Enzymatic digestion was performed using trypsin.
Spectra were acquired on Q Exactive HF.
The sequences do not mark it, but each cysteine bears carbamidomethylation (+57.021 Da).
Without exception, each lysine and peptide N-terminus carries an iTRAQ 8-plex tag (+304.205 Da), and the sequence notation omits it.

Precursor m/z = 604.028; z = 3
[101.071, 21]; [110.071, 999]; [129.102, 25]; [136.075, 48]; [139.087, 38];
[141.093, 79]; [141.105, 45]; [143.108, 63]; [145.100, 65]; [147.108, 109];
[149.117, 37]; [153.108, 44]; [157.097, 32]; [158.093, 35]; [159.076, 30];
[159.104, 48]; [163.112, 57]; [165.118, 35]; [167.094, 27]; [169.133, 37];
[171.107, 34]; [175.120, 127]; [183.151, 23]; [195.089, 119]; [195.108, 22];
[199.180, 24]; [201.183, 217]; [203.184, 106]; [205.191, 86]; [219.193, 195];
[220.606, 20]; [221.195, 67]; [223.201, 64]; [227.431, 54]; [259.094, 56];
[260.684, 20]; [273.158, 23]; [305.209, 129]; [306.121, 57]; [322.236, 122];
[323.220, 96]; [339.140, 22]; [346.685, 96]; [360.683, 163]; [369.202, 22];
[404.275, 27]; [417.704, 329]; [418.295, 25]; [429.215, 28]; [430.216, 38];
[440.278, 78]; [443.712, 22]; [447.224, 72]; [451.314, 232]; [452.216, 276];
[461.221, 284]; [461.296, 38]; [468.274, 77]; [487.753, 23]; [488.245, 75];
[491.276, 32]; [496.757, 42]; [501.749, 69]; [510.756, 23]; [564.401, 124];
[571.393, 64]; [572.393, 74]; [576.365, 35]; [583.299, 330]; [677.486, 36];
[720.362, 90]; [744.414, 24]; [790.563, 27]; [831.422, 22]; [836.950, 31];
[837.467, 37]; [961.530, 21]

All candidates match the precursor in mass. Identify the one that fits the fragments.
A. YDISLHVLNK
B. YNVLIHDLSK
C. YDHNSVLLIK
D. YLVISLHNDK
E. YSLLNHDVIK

The answer is C. In terms of matched b and y ions, the counts are 3 for A, 2 for B, 11 for C, 2 for D and 3 for E.

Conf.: very high, 99%
Fragment assignments: immonium H at 110.071; immonium Y at 136.075; whole tag at 305.209; HNS internal at 339.140; b3^2 at 360.683; b4^2 at 417.704; a1 at 440.278; y1 at 451.314; b5-H2O^2 at 452.216; b5^2 at 461.221; b1 at 468.274; b6-H2O^2 at 501.749; b6^2 at 510.756; y2 at 564.401; b2 at 583.299; y3 at 677.486; b3 at 720.362; y4 at 790.563